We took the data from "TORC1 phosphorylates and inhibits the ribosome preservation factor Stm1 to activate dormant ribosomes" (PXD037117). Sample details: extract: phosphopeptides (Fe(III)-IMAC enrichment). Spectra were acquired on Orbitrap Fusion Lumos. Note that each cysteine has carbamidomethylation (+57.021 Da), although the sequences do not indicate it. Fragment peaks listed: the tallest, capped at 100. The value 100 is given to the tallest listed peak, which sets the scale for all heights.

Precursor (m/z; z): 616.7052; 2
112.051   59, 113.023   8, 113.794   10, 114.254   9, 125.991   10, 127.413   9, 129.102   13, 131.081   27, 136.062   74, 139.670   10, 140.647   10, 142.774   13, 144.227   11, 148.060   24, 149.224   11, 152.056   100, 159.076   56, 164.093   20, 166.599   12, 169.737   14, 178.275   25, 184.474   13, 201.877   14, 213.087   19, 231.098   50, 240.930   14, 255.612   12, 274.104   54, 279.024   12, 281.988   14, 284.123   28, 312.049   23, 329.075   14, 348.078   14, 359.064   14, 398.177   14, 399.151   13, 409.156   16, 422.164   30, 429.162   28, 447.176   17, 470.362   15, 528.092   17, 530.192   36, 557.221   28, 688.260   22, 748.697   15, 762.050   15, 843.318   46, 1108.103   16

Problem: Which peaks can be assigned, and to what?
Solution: y1 +E 148.060 | y2 +T(+79.97) 329.075 | b2 +SA 159.076 | b3 +D 274.104 | b6 +PDA 557.221 | b7 +M 688.260 | y2-98 231.098 | y4-98 447.176 | a2 131.081 | int ADP 284.123 | int ADPD 399.151 | int PDAMD 530.192

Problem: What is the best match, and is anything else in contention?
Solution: SADPDAMDTT(+79.97)E
ID confidence: 0.95